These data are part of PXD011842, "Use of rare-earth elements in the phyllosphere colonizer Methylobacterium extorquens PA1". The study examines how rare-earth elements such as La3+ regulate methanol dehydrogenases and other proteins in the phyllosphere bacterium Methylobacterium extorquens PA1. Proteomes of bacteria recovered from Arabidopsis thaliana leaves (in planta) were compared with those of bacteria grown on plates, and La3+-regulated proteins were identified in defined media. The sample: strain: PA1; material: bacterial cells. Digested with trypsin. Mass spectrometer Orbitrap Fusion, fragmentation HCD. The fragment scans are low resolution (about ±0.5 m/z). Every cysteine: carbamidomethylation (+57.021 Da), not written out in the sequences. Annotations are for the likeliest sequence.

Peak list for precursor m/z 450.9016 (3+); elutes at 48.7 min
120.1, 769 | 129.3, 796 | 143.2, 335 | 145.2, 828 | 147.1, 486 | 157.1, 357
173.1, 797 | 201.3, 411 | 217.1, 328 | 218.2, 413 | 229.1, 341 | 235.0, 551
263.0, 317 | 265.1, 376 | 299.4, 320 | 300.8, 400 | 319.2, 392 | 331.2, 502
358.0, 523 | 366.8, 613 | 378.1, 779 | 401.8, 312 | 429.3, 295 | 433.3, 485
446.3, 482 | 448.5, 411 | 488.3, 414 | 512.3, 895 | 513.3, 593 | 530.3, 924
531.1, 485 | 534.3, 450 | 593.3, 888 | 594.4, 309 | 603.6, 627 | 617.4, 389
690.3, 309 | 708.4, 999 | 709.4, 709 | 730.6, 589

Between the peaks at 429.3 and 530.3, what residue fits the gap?
A residue mass of 101.0, that of threonine (T), matches the observed gap of 101.0.

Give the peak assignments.
147.1 [y1] | 218.2 [y2] | 331.2 [y3] | 446.3 [y4] | 593.3 [y5] | 708.4 [y6] | 429.3 [b4] | 530.3 [b5] | 120.1 [imm. F] | 594.4 [y5 isotope]

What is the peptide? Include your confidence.
KNDATLDFDLAK (prob. 99%)

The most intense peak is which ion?
The peak at m/z 708.4 is the ion y6, which here means the last 6 residues (DFDLAK), charge 1+.

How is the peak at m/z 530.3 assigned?
The peak at m/z 530.3 comes from b5, that is, the first 5 residues (KNDAT), charge 1+.

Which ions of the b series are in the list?
b4 and b5.